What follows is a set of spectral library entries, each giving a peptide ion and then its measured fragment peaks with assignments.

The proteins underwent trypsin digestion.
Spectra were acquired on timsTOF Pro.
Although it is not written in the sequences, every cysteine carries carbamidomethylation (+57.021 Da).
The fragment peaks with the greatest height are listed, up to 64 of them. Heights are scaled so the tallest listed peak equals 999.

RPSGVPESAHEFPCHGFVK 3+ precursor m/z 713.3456
-----
2139.7837:13
2138.1104:41
2138.0198:999 parent
2119.9973:91
2078.9680:18
2008.9260:17
1991.9155:79 b18
1963.9185:45 y18-H2O
1892.8458:143 b17
1864.8475:87 a17
1745.7758:152 b16
1688.7512:38 b15
1660.7605:30 a15
1641.7441:13 y14
1551.7001:40 b14
1523.7026:13 a14
1415.6458:27 y12
1391.6700:12 b13
1294.6167:93 b12
1266.6193:24 a12
1257.5819:57 y10
1147.5469:165 b11
1120.5190:46 y9
1119.5480:29 a11
1102.5159:10 y9-H2O
1018.5034:87 b10
991.4780:70 y8
990.5059:25 a10
881.4453:137 b9
853.4506:57 a9
844.4101:113 y7
810.4081:26 b8
792.3956:17 b8-H2O
747.3583:10 y6
723.3769:34 b7
708.8262:12
698.3032:15 internal PCHGFV
599.2380:12 internal PCHGF
587.3279:14 y5
497.2823:33 b5
450.2698:18 y4
-----
Chance of being right: 0.99

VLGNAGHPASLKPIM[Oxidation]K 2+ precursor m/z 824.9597
-----
1648.9144:999 parent
1630.8965:111
1584.9182:307
1502.8011:70 b15
1435.7612:82
1356.7853:44
1145.6368:59 b12
1001.5905:56
999.5312:20 b11-H2O
937.5920:14 y9-CH4SO+i
936.5886:12 y9-CH4SO
933.4931:10
879.4668:13
833.4829:10
832.4935:11 y7
817.9542:20
816.4556:91 parent-NH3^2
816.4258:33
784.4568:14
783.9630:12
781.4117:15
776.9362:10
776.4489:21
775.4348:23 y15^2
775.3612:11
761.9125:11
750.4183:14
728.9093:13
719.9108:16
714.8970:11
711.4120:13
690.8874:12
690.3735:25 y13^2
687.3874:13
659.8567:13
649.3377:153 b7
634.3614:13
632.3810:42 y5
631.3353:14 b7-H2O
621.8594:16 b13^2
621.3425:115 a7
594.3575:13 internal PASLKP
568.3835:19
558.2469:10
528.8246:11
504.2804:114 y4
497.3055:13 internal PASLK
495.2529:12 b6-NH3
488.2645:16
441.2892:14
427.2628:14
413.2698:12
404.1298:12
373.1950:10
360.1715:10
356.2216:12
311.2435:14
294.1660:12
294.1447:20 y2
270.1844:12 b3
256.1284:11 internal PAS
-----
Chance of being right: 0.99

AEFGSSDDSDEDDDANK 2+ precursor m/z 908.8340
-----
1816.6580:841 parent
1798.6458:260
1780.6033:20
1762.6183:23
1616.5780:999 y15
1598.5663:137 y15-H2O
1590.6984:46
1579.5605:59
1469.5770:13
1469.5144:224 y14
1451.4967:37 y14-H2O
1412.4880:99 y13
1325.4570:140 y12
1238.4254:69 y11
1140.3956:20 b11
1123.3999:101 y10
1008.3629:97 y9
991.3453:21 y9-NH3
942.3251:16
921.3390:93 y8
891.8448:55
891.3190:34
878.8174:14
878.2946:18
873.8104:15
865.8143:15
864.3066:16 y16-H2O^2
846.3093:16
825.2917:19
814.3416:14
808.8746:14
808.8311:25
806.3149:90 y7
788.3060:19 y7-H2O
785.2847:14
766.2838:13
756.2708:15
753.2720:14
727.2644:22
717.7539:20
694.2680:47 b7
677.2705:134 y6
609.2129:21
579.2399:42 b6
562.2455:78 y5
561.2303:21 b6-H2O
545.2201:14 y5-NH3
531.1616:18
494.1892:52
492.2088:39 b5
474.1945:28 b5-H2O
464.2196:17
462.1479:19
447.2171:80 y4
405.1755:49 b4
348.1573:70 b3
347.1145:15
332.1958:63 y3
316.1283:16
288.1301:16
272.0953:14
272.0876:22
259.1077:15
201.0851:22 b2
-----
Chance of being right: 0.99

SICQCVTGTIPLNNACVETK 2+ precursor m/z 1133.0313
-----
2265.0569:999 parent
2248.0435:231
2064.9404:67 y18
1517.7675:38 y14
1416.6998:31 y13
1376.5601:15
1375.0316:25
1360.6844:21
1258.6503:16 y11
1152.1616:17
1147.5620:64
1146.7151:15
1146.5779:57
1145.5555:249 y10
1136.0444:31
1124.0286:43 parent-H2O^2
1120.5624:25
1120.5148:26 b10
1116.4727:20
1114.2856:26
1102.4948:230 b10-H2O
1092.5177:16 a10
1090.9092:18
1084.4944:30
1025.9707:24
1021.8251:18
1008.4308:25
989.4118:67 b9-H2O
954.7435:23
935.4209:22 y8
902.3873:30
885.3539:17
872.9311:18
849.3563:49 b7
839.4030:16
831.3558:47 b7-H2O
823.3470:21
821.3790:16 y7
814.3236:22
755.1740:26
748.3064:75 b6
730.2855:53 b6-H2O
720.3195:16
719.2578:19
707.3329:37 y6
659.2921:17
657.3099:29
649.2327:70 b5
644.2379:24
636.2970:52 y5
631.2263:45 b5-H2O
621.2487:22 a5
582.1285:22
545.2333:16
476.2720:19 y4
471.1963:18 b4-H2O
467.1994:16
432.1044:17
377.2011:16 y3
360.1924:16
290.1049:16
274.0936:17
273.0702:16
271.0886:17
-----
Chance of being right: 0.99